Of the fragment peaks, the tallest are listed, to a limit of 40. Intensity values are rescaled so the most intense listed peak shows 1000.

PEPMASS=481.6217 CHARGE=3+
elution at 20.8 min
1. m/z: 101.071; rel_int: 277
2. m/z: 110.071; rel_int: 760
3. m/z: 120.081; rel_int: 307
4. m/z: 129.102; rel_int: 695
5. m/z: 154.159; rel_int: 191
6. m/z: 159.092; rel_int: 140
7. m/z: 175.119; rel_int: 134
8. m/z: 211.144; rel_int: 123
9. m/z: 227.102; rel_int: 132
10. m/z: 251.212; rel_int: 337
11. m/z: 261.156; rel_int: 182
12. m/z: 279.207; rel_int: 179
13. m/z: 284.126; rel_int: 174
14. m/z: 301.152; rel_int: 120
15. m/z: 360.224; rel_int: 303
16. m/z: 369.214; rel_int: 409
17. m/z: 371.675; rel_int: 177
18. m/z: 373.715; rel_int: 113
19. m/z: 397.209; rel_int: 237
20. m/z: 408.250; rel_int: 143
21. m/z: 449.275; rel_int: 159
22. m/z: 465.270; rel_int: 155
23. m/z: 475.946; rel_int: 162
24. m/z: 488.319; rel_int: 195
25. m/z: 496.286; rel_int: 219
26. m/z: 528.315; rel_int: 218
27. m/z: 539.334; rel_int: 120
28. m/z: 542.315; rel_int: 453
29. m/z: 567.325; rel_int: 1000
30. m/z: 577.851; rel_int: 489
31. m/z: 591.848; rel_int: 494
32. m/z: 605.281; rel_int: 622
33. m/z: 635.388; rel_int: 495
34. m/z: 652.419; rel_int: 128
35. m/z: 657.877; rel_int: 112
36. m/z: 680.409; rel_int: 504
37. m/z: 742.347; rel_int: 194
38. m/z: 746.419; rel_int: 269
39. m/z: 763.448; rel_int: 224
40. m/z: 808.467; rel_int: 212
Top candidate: LRPEALQFKVGGK [confident]
Modified residues: none
Chemical formula: C66H111N19O17
Monoisotopic mass: 1441.8405 Da
Share of listed intensity explained: 55%
Cleavages seen: 7 of 12
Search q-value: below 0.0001
Species: Akkermansia muciniphila
Neutral mass: 1441.843 Da
Order not fixed by the main ion series: L1-E4, G11-K13
Identified fragments:
immonium Q 101.071
immonium F 120.081
y1-H2O 129.102
b3-H2O^2 175.119
internal-PE 227.102
y3 261.156
y4 360.224
y7-NH3^2 373.715
precursor-NH3^3 475.946
y5 488.319
b4 496.286
b9^2 542.315
b5 567.325
b10^2 591.848
y6 635.388
b6 680.409
y7-NH3 746.419
y7 763.448
b7 808.467

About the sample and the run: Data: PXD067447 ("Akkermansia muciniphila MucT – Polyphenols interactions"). Origin (species): Akkermansia muciniphila ATCC BAA-835. Sample conditions: strain: MucT (ATCC BAA-835); material: cells; medium: basal medium; treatment: vehicle control; time: 21 h. The proteins underwent trypsin digestion. Measured on Orbitrap Exploris 480 (HCD).